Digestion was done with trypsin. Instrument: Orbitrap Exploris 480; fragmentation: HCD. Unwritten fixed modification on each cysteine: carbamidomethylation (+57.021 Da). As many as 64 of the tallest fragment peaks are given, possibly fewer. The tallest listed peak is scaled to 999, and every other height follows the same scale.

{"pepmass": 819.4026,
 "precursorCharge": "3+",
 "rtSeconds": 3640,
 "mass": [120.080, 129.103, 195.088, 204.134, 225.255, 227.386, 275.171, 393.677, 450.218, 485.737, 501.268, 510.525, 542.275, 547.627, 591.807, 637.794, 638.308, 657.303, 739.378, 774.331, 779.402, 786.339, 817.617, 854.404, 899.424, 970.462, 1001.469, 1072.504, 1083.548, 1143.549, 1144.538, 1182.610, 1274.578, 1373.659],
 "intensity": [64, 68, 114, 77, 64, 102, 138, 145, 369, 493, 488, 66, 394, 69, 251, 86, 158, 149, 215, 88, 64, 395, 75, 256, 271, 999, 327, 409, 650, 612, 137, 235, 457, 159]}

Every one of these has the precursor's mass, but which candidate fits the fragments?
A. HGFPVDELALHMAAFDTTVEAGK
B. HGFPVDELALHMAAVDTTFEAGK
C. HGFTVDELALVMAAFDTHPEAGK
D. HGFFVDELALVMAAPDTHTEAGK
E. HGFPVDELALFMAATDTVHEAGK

The answer is C, HGFTVDELALVMAAFDTHPEAGK.

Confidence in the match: 99%
Matched peaks: 204.134 [y2 +GK], 275.171 [y3 +A], 501.268 [y5 +PE], 739.378 [y7 +TH], 854.404 [y8 +D], 1001.469 [y9 +F], 1072.504 [y10 +A], 1143.549 [y11 +A], 1274.578 [y12 +M], 637.794 [y12^2], 1373.659 [y13 +V], 779.402 [y15^2 +AL], 195.088 [b2 +HG], 542.275 [b5 +FTV], 657.303 [b6 +D], 786.339 [b7 +E], 393.677 [b7^2], 899.424 [b8 +L], 450.218 [b8^2], 970.462 [b9 +A], 485.737 [b9^2], 1083.548 [b10 +L], 1182.610 [b11 +V], 591.807 [b11^2], 129.103 [y1-H2O], 120.080 [immonium F]